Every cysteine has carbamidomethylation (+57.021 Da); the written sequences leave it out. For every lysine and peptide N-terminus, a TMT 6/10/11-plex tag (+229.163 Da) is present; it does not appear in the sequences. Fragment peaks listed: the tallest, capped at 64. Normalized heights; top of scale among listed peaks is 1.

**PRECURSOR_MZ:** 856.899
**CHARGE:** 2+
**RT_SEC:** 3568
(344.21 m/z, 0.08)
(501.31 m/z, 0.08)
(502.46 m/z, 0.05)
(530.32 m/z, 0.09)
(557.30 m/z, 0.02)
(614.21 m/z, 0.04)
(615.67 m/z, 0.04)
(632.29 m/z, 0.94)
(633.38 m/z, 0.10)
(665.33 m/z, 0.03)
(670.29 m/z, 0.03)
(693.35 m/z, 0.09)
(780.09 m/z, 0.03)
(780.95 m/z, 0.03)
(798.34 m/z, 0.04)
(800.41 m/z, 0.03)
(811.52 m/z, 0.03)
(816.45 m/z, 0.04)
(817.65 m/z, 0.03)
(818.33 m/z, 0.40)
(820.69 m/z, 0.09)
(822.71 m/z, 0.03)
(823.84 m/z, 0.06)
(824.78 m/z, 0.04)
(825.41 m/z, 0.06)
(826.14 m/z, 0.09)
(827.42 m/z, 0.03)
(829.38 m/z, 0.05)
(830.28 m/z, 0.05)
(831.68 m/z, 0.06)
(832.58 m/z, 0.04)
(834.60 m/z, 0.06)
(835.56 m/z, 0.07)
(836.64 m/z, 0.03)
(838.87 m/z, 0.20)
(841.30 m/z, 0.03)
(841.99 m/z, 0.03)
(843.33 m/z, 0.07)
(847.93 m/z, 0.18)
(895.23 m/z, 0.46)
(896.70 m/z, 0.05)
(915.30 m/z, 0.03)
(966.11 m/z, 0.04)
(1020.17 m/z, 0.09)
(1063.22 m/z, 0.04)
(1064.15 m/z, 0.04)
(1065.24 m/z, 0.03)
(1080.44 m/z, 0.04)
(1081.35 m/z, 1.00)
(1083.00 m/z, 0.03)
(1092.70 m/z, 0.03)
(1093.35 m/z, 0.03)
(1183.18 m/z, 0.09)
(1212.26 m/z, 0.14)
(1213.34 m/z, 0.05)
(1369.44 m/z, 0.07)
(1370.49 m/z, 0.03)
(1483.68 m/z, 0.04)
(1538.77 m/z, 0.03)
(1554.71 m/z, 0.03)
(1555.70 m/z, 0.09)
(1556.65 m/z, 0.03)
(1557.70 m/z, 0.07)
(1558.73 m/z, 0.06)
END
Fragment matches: 501.31 [y5], 632.29 [y6 +M], 818.33 [y8 +AD], 1020.17 [y10 +SD], 1183.18 [y11 +Y], 1369.44 [y12 +W], 344.21 [b1 +N], 530.32 [b2 +W], 693.35 [b3 +Y], 895.23 [b5 +SD], 1081.35 [b7 +AD], 1212.26 [b8 +M], 1538.77 [b12], 614.21 [y6-H2O], 800.41 [y8-H2O], 915.30 [y9-H2O], 665.33 [a3], 847.93 [precursor-H2O 2+], 633.38 [y6 M+1], 1213.34 [b8 M+1], 1370.49 [y12 M+1]
Call: NWYSDADMPASAR, probability 0.99
PTMs: only the fixed ones
Calculated monoisotopic mass: 1711.7827 Da
Intensity explained: 66%
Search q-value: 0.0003
Protein match: Intestinal-type alkaline phosphatase (ALPI, P09923)
Position in protein: 186-198
Protein's organism: Homo sapiens
Order not shown by the fragments: S4-D5, A6-D7, P9-A12

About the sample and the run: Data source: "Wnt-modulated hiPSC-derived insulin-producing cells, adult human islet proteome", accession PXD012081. The sample comes from Homo sapiens. Sample details: run type: fraction series; material: hiPSC-derived pancreatic endocrine cells and adult pancreatic islets (mixed in TMT pool); extract: basic pH reversed-phase peptide fraction. Protease used: trypsin. MS/MS on Orbitrap Fusion, fragmentation by CID. Expect fragment mass errors of up to 0.5 m/z.